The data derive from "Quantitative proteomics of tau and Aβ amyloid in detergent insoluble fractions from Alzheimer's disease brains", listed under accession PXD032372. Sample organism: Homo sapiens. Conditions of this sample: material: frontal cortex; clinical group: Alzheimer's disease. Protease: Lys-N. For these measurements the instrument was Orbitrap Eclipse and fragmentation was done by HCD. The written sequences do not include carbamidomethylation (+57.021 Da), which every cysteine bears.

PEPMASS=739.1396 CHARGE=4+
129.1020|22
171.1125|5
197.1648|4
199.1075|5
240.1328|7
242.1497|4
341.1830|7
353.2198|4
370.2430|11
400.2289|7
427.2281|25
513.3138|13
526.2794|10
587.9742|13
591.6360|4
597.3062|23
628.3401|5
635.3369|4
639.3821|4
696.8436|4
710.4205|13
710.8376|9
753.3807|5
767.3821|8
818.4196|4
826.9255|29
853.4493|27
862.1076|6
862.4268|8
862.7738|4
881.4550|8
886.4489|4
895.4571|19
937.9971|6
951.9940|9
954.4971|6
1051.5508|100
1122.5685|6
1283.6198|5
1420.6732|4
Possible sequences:
1. KQLPTAAPDKTEVTGDHIPTPQDLPQR: 0.90
Mods: none
Calculated monoisotopic mass: 2952.5305 Da
Matched intensity: 77%
Organism: Homo sapiens
Measured neutral mass: 2952.529 Da
Order taken from the database: K1-L3, P4-A6, P8-D16, P21-Q22, P25-R27
Peak labels:
m/z 400.2289: y3
m/z 513.3138: y4
m/z 628.3401: y5
m/z 853.4493: y7
m/z 427.2281: y7²⁺
m/z 954.4971: y8
m/z 1051.5508: y9
m/z 526.2794: y9²⁺
m/z 1122.5685: y20²⁺
m/z 862.1076: y24³⁺
m/z 370.2430: b3
m/z 639.3821: b6
m/z 710.4205: b7
m/z 826.9255: b16²⁺
m/z 895.4571: b17²⁺
m/z 597.3062: b17³⁺
m/z 951.9940: b18²⁺
m/z 240.1328: b2-NH3
m/z 353.2198: b3-NH3
m/z 818.4196: b16-NH3²⁺
m/z 886.4489: b17-H2O²⁺
m/z 171.1125: PT-CO internal
m/z 199.1075: PT internal
m/z 242.1497: QL internal
m/z 341.1830: PDK internal